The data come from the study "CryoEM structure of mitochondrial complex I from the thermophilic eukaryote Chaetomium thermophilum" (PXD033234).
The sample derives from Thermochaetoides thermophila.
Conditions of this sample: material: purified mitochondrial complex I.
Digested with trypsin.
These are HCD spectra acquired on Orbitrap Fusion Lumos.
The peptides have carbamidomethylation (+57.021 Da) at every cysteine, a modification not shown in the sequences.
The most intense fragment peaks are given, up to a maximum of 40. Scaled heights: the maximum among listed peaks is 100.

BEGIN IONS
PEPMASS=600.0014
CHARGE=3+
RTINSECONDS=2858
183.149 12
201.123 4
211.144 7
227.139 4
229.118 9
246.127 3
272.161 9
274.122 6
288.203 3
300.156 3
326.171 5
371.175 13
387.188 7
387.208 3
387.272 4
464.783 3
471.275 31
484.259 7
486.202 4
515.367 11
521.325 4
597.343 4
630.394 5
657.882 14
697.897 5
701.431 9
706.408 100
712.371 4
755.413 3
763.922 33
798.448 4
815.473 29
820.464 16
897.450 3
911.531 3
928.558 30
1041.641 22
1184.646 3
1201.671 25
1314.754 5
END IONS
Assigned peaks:
* 183.15 = PL-CO internal
* 201.12 = LD-CO internal
* 211.14 = PL internal
* 229.12 = LD internal
* 246.13 = LC-CO internal
* 272.16 = b_3
* 274.12 = LC internal
* 288.20 = y_2
* 300.16 = ALD internal
* 326.17 = LDP internal
* 371.18 = PLC internal
* 387.19 = b_4
* 387.21 = LCL internal
* 387.27 = y_3
* 464.78 = y_8^2
* 484.26 = PLCL internal
* 486.20 = DPLC internal
* 515.37 = y_4
* 521.33 = y_9^2
* 597.34 = PLCLL internal
* 630.39 = y_5
* 657.88 = y_11^2
* 697.90 = y_12-NH3^2
* 701.43 = y_6
* 706.41 = y_12^2
* 755.41 = y_13-NH3^2
* 763.92 = y_13^2
* 798.45 = y_7-NH3
* 815.47 = y_7
* 820.46 = y_14^2
* 911.53 = y_8-NH3
* 928.56 = y_8
* 1041.64 = y_9
* 1184.65 = y_10-NH3
* 1201.67 = y_10
* 1314.75 = y_11
Best candidate: SALDPLCLLNADKVIR [0.99]
Modified residues: only the fixed ones
Molecular formula: C78H136N22O24S
Error: +0.3 ppm
Intensity explained: 91%
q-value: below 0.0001
From protein: D-lactate dehydrogenase (cytochrome) (CTHT_0073400, G0SHU4)
Location: 584-599
Order not shown by the fragments: S1-A2, I15-R16